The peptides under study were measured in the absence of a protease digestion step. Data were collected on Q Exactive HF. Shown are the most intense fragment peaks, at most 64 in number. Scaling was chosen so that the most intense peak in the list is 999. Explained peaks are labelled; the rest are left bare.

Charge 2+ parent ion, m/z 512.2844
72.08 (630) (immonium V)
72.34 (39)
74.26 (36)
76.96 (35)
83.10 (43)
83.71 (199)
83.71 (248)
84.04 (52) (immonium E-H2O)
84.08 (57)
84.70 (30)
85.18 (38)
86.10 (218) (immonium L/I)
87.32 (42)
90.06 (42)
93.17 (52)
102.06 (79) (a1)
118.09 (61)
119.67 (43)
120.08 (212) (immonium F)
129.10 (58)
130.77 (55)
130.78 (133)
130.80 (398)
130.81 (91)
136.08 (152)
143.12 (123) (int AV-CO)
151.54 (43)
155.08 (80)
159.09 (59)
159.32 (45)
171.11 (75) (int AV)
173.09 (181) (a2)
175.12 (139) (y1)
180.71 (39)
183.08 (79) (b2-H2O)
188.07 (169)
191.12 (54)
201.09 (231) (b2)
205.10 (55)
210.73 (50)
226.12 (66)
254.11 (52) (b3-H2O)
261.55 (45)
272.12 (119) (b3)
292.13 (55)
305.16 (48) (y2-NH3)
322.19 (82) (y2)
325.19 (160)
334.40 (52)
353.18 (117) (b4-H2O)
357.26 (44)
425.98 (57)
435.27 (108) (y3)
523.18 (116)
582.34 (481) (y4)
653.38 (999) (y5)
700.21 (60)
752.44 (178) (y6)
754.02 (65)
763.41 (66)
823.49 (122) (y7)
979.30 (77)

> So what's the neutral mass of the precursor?
With 1.00728 as the proton mass, (m/z − 1.00728) × 2 = 1022.554 Da.

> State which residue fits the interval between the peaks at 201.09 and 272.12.
gap=71.03; residue=alanine (A); residue mass=71.04

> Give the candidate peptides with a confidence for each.
* EAAVAFLFR (99%)